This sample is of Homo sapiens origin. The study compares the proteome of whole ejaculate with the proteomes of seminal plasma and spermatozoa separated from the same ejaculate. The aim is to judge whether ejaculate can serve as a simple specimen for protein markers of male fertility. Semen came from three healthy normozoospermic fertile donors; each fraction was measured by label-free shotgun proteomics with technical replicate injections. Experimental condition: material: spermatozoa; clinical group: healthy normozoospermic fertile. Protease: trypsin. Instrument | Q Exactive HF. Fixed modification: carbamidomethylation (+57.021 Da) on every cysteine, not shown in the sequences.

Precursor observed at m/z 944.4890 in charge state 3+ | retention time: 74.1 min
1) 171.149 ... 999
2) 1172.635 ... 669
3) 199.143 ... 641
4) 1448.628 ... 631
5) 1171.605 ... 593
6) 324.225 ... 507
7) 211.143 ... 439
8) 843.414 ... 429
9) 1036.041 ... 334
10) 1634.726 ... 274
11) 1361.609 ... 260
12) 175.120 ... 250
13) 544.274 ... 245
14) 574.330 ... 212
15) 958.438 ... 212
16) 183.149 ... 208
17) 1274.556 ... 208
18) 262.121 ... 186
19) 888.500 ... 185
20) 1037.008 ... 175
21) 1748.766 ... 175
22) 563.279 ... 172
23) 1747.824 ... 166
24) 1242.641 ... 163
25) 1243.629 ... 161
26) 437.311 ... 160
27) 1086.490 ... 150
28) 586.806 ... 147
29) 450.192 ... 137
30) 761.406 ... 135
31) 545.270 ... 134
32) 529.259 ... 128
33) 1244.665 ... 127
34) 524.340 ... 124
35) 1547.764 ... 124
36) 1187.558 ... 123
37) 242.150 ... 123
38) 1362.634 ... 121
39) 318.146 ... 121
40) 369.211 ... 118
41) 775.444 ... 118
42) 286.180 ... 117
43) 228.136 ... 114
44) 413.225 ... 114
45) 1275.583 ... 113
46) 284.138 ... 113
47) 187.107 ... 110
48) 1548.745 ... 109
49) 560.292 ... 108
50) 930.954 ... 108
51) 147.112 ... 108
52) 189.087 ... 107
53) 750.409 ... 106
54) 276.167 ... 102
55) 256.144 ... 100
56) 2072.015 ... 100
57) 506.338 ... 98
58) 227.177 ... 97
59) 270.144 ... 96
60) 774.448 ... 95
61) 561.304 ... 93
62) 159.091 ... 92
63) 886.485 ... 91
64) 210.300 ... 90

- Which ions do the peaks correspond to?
  175.120: y1 +R, 276.167: y2 +T, 413.225: y3 +H, 544.274: y4 +M, 843.414: y7 +GEI, 958.438: y8 +D, 1086.490: y9 +Q, 1187.558: y10 +T, 1274.556: y11 +S, 1361.609: y12 +S, 1448.628: y13 +S, 1634.726: y15 +SV, 1747.824: y16 +L, 930.954: y17²⁺ +L, 1036.041: y19²⁺ +PL, 199.143: b2 +VV, 286.180: b3 +S, 761.406: b7, 369.211: b4-H2O, 171.149: a2, 183.149: internal-LP-CO, 187.107: internal-VS, 189.087: internal-ST, 211.143: internal-LP, 228.136: internal-NL, 324.225: internal-LPL, 437.311: internal-LPLL, 524.340: internal-PLLLS

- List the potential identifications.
  #1 VVSTFNLPLLLSVSSSTQDGEIMHTR (confident)

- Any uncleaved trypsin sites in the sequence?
  Count: 0.

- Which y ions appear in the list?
  y1, y2, y3, y4, y7, y8, y9, y10, y11, y12, y13, y15, y16, y17 and y19.

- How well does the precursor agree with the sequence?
  Against the calculated m/z of 944.4918, the error is -2.9 ppm.

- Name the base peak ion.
  m/z 171.149 = a2; the first 2 residues (VV), charge 1+, minus CO.